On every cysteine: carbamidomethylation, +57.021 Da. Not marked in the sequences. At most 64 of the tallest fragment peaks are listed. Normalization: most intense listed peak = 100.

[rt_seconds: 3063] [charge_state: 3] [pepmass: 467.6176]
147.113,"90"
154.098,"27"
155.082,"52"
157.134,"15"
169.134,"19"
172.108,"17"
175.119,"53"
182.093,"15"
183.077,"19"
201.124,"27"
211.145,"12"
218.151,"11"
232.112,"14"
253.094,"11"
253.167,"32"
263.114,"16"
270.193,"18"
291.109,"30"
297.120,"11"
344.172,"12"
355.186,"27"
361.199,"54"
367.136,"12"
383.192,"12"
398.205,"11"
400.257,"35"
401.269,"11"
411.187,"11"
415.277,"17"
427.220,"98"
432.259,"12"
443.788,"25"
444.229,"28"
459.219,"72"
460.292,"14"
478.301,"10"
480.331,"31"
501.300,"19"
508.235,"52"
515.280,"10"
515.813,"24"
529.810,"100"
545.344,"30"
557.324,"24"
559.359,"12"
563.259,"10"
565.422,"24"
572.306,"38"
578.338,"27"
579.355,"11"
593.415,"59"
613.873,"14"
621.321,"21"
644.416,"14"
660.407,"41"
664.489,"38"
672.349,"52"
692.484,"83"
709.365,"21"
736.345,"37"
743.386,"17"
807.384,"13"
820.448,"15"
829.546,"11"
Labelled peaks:
m/z 147.113: y1
m/z 175.119: b3-H2O(2+)
m/z 253.167: b2-NH3
m/z 270.193: b2
m/z 355.186: y7(2+)
m/z 367.136: internal HGN[Deamidated]G
m/z 400.257: y4
m/z 415.277: b7(2+)
m/z 443.788: b8(2+)
m/z 480.331: b4
m/z 501.300: b9(2+)
m/z 515.280: y5
m/z 529.810: b10(2+)
m/z 565.422: a5
m/z 572.306: y6
m/z 578.338: b11(2+)
m/z 593.415: b5
m/z 664.489: a6
m/z 692.484: b6
m/z 709.365: y7
m/z 829.546: b7
Matches: {"LRPLIVHGN[Deamidated]GPVK": "99%"}
Molecular formula: C64H109N19O16; Monoisotopic mass: 1399.8300 Da; Share of listed intensity explained: 43%; Cleavages seen: 10 of 12

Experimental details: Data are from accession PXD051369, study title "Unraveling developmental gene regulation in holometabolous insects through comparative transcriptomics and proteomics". The sample was obtained from Bombyx mori. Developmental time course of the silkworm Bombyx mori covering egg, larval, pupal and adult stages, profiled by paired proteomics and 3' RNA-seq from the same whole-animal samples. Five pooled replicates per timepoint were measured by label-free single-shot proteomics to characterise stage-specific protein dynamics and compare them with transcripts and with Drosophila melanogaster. Sample conditions: material: whole animal; time: pupa, day 3 post-pupation; stage: pupa. The sample was digested using trypsin. Instrument: Orbitrap Exploris 480, HCD.